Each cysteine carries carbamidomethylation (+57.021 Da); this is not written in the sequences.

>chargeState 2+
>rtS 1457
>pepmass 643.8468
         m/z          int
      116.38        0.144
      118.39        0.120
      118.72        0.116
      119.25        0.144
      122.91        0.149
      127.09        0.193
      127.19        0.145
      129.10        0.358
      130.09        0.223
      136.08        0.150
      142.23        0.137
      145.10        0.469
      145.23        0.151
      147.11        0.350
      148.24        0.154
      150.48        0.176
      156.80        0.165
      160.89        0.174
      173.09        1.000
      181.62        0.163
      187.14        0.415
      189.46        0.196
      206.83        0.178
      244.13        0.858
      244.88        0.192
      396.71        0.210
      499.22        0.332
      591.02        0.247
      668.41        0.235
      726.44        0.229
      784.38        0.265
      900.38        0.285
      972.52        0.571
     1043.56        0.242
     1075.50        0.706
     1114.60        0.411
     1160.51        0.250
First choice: TAAAGW(+3.99)GHTVALK
P(correct): 0.40
Measured neutral mass: 1285.679 Da
Assignments:
y1-H2O+ 129.10
y1-NH3+ 130.09
a2+ 145.10
y1+ 147.11
b2+ 173.09
b3+ 244.13
y6+ 668.41
y9+ 972.52
y10+ 1043.56
y11+ 1114.60

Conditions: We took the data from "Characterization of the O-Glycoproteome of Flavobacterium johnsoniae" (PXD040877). The sample comes from Flavobacterium johnsoniae UW101. Conditions of this sample: strain: UW101; extract: SDS-PAGE gel bands, trypsin digest. Protease for the digest: trypsin. The instrument used was Orbitrap Fusion Lumos.